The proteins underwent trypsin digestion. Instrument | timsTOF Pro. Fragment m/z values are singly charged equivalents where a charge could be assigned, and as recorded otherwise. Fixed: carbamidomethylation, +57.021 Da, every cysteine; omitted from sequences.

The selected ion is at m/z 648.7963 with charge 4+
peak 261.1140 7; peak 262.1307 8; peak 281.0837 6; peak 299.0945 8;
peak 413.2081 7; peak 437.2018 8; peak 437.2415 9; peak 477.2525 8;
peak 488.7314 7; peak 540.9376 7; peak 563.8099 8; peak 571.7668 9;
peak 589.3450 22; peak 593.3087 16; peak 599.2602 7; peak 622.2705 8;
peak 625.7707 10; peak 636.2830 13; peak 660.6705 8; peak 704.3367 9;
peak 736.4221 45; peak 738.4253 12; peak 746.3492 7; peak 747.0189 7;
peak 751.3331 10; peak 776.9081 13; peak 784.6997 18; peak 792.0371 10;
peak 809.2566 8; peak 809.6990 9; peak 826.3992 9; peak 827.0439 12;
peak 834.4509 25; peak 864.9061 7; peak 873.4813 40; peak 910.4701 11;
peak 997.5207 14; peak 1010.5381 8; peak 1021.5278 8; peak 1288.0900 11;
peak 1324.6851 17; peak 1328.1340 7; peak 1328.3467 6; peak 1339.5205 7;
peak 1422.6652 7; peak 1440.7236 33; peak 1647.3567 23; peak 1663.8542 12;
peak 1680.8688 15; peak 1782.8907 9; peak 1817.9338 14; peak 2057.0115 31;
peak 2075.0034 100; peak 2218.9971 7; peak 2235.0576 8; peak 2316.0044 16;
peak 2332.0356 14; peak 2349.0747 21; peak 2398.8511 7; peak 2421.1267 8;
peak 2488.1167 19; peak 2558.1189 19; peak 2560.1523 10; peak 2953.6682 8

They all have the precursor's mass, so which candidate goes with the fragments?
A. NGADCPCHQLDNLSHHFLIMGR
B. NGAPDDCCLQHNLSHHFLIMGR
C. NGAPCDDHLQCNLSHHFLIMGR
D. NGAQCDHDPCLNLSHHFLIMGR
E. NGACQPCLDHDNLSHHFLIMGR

A - NGADCPCHQLDNLSHHFLIMGR. b and y ions matched to peaks: 12 for A, 7 for B, 7 for C, 7 for D and 7 for E.

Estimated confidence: secure, 99%
Identified fragments:
- y7^2, 437.2415
- y5, 589.3450
- y6, 736.4221
- y13^2, 776.9081
- y7, 873.4813
- y8, 1010.5381
- y11, 1324.6851
- y14-17, 1663.8542
- y14, 1680.8688
- y15, 1817.9338
- y17-18, 2057.0115
- y17, 2075.0034
- y18, 2235.0576
- y19-18, 2332.0356
- y20, 2421.1267